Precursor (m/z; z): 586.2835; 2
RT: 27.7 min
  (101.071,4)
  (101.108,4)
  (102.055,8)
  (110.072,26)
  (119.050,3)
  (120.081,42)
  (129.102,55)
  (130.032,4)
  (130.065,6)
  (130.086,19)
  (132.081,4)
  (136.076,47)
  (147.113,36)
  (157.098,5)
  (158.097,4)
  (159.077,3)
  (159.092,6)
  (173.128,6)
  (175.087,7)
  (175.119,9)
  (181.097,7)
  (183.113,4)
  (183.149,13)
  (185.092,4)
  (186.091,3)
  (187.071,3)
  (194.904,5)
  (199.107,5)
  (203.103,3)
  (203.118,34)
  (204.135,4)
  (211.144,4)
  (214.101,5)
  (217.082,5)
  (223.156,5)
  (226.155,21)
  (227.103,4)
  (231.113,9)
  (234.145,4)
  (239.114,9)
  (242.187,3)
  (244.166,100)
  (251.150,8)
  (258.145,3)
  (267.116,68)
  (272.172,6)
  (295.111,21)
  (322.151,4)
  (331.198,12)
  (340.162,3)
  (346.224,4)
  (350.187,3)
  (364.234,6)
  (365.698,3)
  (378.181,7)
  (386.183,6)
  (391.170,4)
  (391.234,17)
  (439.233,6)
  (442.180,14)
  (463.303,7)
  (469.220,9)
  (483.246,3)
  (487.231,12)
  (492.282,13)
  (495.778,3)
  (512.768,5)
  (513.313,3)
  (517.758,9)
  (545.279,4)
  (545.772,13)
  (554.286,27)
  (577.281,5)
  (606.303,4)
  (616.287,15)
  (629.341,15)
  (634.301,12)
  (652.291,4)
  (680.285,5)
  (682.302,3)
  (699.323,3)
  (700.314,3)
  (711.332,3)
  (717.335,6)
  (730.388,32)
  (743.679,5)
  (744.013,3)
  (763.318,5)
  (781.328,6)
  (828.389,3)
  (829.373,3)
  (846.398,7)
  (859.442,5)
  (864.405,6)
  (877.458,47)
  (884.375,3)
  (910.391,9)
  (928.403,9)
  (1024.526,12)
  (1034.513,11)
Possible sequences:
- M(+15.99)FFTHTFPK | very strong
Modifications: oxidation on M1; Theoretical neutral mass: 1170.5532 Da; Precursor error: -0.6 ppm; Explained intensity: 65%; Protein match: Histidine-rich glycoprotein (HRG, P04196); Protein's organism: Homo sapiens; Neutral mass: 1170.552 Da; Stretches of unproven order: none
Fragment annotation: K immonium at 101.108, H immonium at 110.072, F immonium at 120.081, y1-H2O+ at 129.102, y1-NH3+ at 130.086, y1+ at 147.113, y2-H2O+ at 226.155, b2-CH4SO+ at 231.113, int TH at 239.114, y2+ at 244.166, a2+ at 267.116, b2+ at 295.111, int THT-H2O at 322.151, int THT at 340.162, y6++ at 365.698, b3-CH4SO+ at 378.181, int FTH at 386.183, b6++ at 391.170, y3+ at 391.234, y7++ at 439.233, b3+ at 442.180, int FTHT at 487.231, y4+ at 492.282, y8++ at 512.768, precursor-CH4SO++ at 554.286, precursor-H2O++ at 577.281, b5-CH4SO+ at 616.287, y5+ at 629.341, a5+ at 652.291, b5+ at 680.285, b6-CH4SO+ at 717.335, y6+ at 730.388, b6-H2O+ at 763.318, b6+ at 781.328, y7-H2O+ at 859.442, b7-CH4SO+ at 864.405, y7+ at 877.458, b7-H2O+ at 910.391, b7+ at 928.403, y8+ at 1024.526

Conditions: The sample originates from Homo sapiens. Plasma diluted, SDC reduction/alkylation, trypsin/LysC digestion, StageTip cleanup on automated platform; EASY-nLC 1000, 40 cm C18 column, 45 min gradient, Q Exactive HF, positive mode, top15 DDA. The sample: material: blood plasma. The fragments were produced by HCD.